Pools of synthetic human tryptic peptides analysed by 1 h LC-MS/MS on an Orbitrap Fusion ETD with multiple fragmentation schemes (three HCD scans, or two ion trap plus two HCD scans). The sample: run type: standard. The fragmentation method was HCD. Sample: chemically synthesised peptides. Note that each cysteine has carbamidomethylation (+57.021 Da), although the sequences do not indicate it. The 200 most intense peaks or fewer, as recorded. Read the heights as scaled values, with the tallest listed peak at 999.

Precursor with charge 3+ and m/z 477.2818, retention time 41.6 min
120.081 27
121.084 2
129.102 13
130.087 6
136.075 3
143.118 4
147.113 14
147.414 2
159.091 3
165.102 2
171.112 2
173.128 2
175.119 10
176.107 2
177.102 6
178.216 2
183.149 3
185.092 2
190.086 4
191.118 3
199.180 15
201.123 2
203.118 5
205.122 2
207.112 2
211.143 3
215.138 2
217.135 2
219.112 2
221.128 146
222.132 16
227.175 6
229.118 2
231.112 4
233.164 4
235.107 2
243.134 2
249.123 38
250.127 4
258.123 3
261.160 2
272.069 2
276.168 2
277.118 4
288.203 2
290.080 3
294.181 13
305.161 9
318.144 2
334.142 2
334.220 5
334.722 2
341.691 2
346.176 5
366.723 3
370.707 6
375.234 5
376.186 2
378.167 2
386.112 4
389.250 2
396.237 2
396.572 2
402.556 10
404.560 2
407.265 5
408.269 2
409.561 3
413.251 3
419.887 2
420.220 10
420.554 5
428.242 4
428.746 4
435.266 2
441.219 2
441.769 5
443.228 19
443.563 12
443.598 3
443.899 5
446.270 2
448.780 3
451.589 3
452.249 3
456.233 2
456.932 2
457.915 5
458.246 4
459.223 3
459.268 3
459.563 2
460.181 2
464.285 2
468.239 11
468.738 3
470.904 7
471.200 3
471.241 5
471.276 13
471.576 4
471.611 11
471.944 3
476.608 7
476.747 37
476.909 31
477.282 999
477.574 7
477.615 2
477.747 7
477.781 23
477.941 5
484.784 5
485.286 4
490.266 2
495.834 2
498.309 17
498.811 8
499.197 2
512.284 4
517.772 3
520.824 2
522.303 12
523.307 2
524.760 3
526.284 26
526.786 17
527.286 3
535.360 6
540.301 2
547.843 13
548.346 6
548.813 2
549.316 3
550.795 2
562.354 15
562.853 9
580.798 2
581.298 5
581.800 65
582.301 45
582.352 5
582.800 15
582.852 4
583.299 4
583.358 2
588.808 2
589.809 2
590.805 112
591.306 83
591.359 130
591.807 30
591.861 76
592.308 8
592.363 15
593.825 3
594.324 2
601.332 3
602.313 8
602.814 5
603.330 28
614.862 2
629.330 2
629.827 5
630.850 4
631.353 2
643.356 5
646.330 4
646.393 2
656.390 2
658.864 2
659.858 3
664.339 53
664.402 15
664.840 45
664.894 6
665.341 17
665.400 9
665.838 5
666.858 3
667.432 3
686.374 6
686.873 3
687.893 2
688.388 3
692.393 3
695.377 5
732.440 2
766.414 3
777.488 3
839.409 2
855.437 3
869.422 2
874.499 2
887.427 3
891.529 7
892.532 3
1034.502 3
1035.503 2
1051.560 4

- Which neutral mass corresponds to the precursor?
  1428.824 Da. Working: subtract the proton mass 1.00728 from the m/z, then multiply by 3.

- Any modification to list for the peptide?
  No, none.

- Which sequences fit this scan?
  TFSVLSTLIRHR (0.98)

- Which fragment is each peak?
  F immonium = 120.08; F immonium+i = 121.08; y1 = 175.12; a2 = 221.13; a2+i = 222.13; b2-H2O = 231.11; b2 = 249.12; b2+i = 250.13; b3-H2O = 318.14; y6-H2O²⁺ = 389.25; y7²⁺ = 441.77; y11³⁺ = 443.60; precursor-H2O³⁺ = 471.28; precursor-H2O³⁺+i = 471.61; precursor-H2O³⁺+2i = 471.94; precursor³⁺ = 477.28; precursor³⁺+i = 477.62; y8²⁺ = 498.31; y8²⁺+i = 498.81; y9²⁺ = 547.84; y9²⁺+i = 548.35; y10-H2O²⁺ = 582.35; y10-H2O²⁺+i = 582.85; y10-H2O²⁺+2i = 583.36; y10²⁺ = 591.36; y10²⁺+i = 591.86; y10²⁺+2i = 592.36; y11²⁺ = 664.89; y11²⁺+i = 665.40; y6-H2O = 777.49